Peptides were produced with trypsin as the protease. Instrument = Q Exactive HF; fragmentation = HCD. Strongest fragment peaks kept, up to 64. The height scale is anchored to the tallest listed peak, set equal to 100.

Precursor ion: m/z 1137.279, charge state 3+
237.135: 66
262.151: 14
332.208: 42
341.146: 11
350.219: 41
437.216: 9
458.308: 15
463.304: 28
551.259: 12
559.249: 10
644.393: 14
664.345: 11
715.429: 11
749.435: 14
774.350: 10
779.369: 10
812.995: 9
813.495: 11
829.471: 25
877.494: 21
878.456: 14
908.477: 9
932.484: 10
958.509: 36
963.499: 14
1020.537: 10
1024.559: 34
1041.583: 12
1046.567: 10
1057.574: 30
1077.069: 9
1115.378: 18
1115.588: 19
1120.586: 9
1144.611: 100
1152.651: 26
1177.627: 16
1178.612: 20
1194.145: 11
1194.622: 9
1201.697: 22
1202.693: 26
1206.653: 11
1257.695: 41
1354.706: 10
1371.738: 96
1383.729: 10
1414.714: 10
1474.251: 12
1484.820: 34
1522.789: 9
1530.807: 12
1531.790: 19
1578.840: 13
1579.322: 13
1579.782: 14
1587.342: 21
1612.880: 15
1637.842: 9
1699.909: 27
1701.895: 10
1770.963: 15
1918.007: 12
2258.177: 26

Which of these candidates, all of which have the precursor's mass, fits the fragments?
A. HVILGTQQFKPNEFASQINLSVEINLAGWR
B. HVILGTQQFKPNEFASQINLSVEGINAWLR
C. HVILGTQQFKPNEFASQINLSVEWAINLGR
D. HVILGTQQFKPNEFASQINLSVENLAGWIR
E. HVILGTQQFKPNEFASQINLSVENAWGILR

Choice E, HVILGTQQFKPNEFASQINLSVENAWGILR. A count of matched b and y ions gives 24 for A, 24 for B, 24 for C, 25 for D and 28 for E.

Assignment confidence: 99%
Interpreted peaks:
  237.135 b2
  332.208 b3-H2O
  341.146 internal PNE
  350.219 b3
  458.308 y4
  463.304 b4
  559.249 internal PNEFA
  644.393 y5
  715.429 y6
  749.435 b7
  829.471 y7
  877.494 b8
  958.509 y8
  963.499 b17^2
  1024.559 b9
  1057.574 y9
  1077.069 b19^2
  1120.586 y20-H2O^2
  1144.611 y10
  1152.651 b10
  1257.695 y11
  1354.706 y12-NH3
  1371.738 y12
  1383.729 b25^2
  1474.251 y26^2
  1484.820 y13
  1530.807 y27^2
  1578.840 y28-NH3^2
  1587.342 y28^2
  1612.880 y14
  1699.909 y15
  1770.963 y16
  1918.007 y17
  2258.177 y20